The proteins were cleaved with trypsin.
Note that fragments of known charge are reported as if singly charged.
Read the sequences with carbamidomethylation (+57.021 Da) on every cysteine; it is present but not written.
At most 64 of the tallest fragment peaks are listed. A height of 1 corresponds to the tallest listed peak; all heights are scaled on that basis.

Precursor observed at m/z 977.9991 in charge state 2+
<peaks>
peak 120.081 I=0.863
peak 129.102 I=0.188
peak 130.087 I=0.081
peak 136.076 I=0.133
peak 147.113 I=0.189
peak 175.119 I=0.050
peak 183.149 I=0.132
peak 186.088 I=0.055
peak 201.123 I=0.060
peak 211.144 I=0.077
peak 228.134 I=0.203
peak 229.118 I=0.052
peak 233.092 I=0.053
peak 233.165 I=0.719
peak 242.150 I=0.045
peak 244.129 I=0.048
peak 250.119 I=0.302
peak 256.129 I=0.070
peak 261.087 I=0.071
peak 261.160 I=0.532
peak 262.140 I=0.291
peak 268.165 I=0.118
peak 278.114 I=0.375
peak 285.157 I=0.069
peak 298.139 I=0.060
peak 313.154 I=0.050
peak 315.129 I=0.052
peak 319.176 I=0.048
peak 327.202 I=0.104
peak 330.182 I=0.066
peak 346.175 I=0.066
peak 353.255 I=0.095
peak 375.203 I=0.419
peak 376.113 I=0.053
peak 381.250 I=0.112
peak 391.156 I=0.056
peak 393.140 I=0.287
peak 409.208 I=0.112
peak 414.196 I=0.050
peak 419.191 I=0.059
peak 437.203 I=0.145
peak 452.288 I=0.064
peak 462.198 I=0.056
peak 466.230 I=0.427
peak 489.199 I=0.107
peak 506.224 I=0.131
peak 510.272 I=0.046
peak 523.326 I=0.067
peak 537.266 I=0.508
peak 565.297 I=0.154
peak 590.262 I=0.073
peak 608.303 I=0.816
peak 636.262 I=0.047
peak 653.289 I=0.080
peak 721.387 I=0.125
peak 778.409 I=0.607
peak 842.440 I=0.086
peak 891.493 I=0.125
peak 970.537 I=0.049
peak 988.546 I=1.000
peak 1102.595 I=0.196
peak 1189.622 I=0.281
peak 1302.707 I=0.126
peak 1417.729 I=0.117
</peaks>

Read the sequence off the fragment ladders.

The uncharged mass of the precursor at m/z 977.9991 (2+) is 1953.984 Da.

y fragments, read from the C-terminus, starting with one water and one proton (19.018):
y1 147.113: +128.095 = K
y2 262.140: +115.027 = D
y3 409.208: +147.068 = F
y4 466.230: +57.022 = G
y5 537.266: +71.036 = A
y6 608.303: +71.037 = A
y7 721.387: +113.084 = L/I
y8 778.409: +57.022 = G
y9 891.493: +113.084 = L/I
y10 988.546: +97.053 = P
y11 1102.595: +114.049 = N
y12 1189.622: +87.027 = S
y13 1302.707: +113.085 = L/I
y14 1417.729: +115.022 = D
Last y ion to MH+: 537.26 = a gap that this step does not resolve

b series | from N-terminus | start H+ (1.007):
b2 261.160: +260.153 = possibly F + L/I (order not shown)
b3 375.203: +114.043 = N
b5 653.289: +278.086 = possibly D + Y, or M + M(+15.99) (order not shown)

b 375.203 plus y 1417.729 differs from the neutral mass plus two protons by 163.07 = Y

Together the steps give (260.153 Da)NYDLSNPLGLAAGFDK, with each open stretch written as its mass. L stands for leucine or isoleucine, which have the same mass.

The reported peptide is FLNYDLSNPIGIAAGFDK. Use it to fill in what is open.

The gap of 260.153 is FL, calculated 260.152.
Peptide mass: 1953.984 Da (calculated).

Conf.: 99%
Peak assignments: 147.113 is y1 | 262.140 is y2 | 409.208 is y3 | 466.230 is y4 | 537.266 is y5 | 608.303 is y6 | 721.387 is y7 | 778.409 is y8 | 891.493 is y9 | 988.546 is y10 | 1102.595 is y11 | 1189.622 is y12 | 1302.707 is y13 | 1417.729 is y14 | 261.160 is b2 | 375.203 is b3 | 653.289 is b5 | 129.102 is y1-H2O | 130.087 is y1-NH3 | 244.129 is y2-H2O | 970.537 is y10-H2O | 636.262 is b5-NH3 | 233.165 is a2 | 183.149 is internal-PI-CO | 201.123 is internal-LS | 211.144 is internal-PI | 228.134 is internal-LN | 229.118 is internal-DL | 242.150 is internal-GIA | 250.119 is internal-NY-CO | 268.165 is internal-PIG | 278.114 is internal-NY | 381.250 is internal-PIGI | 393.140 is internal-NYD | 452.288 is internal-PIGIA | 506.224 is internal-LNYD | 523.326 is internal-PIGIAA | 120.081 is immonium F | 136.076 is immonium Y